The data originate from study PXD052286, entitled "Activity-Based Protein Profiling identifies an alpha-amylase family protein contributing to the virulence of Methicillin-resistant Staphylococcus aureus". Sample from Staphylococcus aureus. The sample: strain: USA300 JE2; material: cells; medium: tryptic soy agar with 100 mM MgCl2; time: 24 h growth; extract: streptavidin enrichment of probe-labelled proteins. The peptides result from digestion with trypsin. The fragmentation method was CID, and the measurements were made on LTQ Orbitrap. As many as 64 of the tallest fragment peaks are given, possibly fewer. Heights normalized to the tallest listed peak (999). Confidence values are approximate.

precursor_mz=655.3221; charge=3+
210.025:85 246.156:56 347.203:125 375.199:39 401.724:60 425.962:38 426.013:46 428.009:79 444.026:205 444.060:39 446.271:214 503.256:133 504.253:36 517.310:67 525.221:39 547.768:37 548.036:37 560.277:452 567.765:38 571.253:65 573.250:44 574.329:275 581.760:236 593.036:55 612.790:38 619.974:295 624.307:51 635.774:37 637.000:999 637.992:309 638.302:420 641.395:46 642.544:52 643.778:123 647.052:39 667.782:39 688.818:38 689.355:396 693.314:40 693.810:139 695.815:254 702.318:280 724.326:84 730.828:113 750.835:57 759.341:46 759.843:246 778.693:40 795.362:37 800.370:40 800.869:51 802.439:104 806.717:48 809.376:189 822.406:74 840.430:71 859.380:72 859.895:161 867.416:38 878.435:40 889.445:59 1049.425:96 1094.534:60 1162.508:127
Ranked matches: {"GEYDANHVYIIDGAVTAR": "99%"}
Precursor mass error: +0.5 ppm | Bond coverage: 9 of 17 | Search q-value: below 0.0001 | Order not fixed by the main ion series: G1-E2, Y3-Y9, A17-R18
Matched peaks: 246.156: y2; 347.203: y3; 401.724: y8 2+; 446.271: y4; 517.310: y5; 525.221: b9 2+; 573.250: b10-NH3 2+; 574.329: y6; 581.760: b10 2+; 638.302: b11 2+; 689.355: y7; 695.815: b12 2+; 724.326: b13 2+; 750.835: b14-H2O 2+; 759.843: b14 2+; 800.370: b15-H2O 2+; 800.869: b15-NH3 2+; 802.439: y8; 809.376: b15 2+; 859.895: b16 2+; 889.445: y16 2+; 1049.425: b9; 1162.508: b10